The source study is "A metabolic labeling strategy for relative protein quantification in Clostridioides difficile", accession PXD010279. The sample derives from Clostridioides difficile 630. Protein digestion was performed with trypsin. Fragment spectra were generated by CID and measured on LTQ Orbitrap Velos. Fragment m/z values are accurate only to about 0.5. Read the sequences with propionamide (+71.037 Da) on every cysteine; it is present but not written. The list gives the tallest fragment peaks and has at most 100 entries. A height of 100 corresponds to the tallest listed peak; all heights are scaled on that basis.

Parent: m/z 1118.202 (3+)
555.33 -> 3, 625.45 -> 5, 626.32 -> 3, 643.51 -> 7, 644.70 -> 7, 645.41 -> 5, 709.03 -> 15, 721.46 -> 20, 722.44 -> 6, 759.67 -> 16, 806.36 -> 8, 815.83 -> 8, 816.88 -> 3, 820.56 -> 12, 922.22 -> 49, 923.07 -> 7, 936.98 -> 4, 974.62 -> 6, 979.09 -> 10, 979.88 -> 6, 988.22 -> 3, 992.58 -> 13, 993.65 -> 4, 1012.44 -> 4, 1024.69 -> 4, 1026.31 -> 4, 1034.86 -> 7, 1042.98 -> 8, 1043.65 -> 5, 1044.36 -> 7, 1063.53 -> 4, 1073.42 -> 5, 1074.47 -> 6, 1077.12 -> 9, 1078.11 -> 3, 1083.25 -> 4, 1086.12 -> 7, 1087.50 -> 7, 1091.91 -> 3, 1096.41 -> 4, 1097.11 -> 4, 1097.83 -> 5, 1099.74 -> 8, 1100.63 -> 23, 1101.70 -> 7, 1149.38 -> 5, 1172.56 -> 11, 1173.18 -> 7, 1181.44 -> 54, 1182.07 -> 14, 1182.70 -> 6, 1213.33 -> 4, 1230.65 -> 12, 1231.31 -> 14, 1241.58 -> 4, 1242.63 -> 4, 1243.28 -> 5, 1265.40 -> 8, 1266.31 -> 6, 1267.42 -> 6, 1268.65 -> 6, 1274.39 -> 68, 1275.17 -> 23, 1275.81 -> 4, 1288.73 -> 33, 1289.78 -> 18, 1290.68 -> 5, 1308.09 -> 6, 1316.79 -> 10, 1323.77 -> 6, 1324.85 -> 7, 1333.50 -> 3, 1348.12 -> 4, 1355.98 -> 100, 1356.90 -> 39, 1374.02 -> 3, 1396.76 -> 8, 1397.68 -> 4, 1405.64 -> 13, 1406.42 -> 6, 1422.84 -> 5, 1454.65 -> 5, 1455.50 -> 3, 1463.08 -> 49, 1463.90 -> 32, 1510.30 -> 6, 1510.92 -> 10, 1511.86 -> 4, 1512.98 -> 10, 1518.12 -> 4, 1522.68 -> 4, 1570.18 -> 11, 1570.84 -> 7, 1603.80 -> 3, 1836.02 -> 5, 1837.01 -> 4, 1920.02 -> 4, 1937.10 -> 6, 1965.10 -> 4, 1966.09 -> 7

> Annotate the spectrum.
1355.98 y25²⁺ | 1274.39 y24²⁺ | 1181.44 y22²⁺ or b22²⁺ | 922.22 y18²⁺ | 1463.08 y27²⁺ | 1288.73 y13 | 721.46 y6 | 1289.78 y13 isotope | 759.67 y15²⁺ | 709.03 y14²⁺ | 1405.64 y26²⁺ | 992.58 y9 or b9 | 820.56 y7 | 1230.65 y23²⁺ | 1570.18 y29²⁺ | 1510.92 b13 | 1316.79 b25²⁺ | 979.09 y19²⁺ | 1042.98 y20²⁺ | 1396.76 b12 | 643.51 b6 | 722.44 y6 isotope | 1937.10 b17 | 1836.02 b16 | 625.45 b6-H2O | 1837.01 b16 isotope | 1511.86 b13 isotope | 1063.53 y10 | 1397.68 b12 isotope | 1603.80 b30²⁺

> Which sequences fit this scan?
  ITDVDVYSVEM(ox)QNPDITKPAGAGDVPEANYK (99%)